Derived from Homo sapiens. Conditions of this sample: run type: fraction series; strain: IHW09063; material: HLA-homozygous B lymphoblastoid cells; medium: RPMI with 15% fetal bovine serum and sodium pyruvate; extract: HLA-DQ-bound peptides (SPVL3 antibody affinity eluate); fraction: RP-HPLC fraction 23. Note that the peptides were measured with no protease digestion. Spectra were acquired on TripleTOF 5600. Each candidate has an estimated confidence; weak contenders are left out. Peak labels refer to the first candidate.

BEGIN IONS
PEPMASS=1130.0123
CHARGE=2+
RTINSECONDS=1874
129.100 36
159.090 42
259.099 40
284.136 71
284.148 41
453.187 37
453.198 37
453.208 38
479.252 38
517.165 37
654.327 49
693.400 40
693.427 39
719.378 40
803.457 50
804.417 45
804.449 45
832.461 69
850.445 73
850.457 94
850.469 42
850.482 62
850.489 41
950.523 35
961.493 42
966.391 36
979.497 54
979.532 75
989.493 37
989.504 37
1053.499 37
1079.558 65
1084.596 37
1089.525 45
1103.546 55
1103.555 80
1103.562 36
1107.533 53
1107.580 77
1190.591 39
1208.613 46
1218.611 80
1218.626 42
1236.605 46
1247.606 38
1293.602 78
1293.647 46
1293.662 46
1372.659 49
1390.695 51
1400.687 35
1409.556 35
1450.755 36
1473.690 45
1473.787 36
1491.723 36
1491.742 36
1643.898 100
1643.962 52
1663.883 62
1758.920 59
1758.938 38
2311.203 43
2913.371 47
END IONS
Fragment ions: 966.391 y7, 1409.556 y11, 850.457 b7, 979.497 b8, 1107.580 b9, 1236.605 b10, 1293.602 b11, 1390.695 b12, 259.099 y2-NH3, 719.378 b6-H2O, 832.461 b7-H2O, 961.493 b8-H2O, 1089.525 b9-H2O, 1218.611 b10-H2O, 1372.659 b12-H2O, 1079.558 a9, 1208.613 a10, 654.327 internal PWIEQ, 159.090 imm W
Candidate: EPRAPWIEQEGPEYWDQE
P(correct): 90%
Modified residues: none; Chemical formula: C102H139N25O34; Precursor error: +8.2 ppm; Explained intensity: 33%; Bond coverage: 6 of 17; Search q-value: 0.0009; Source protein: HLA class I histocompatibility antigen, A alpha chain (HLA-A, P04439); Order taken from the database: E1-I7, E13-E18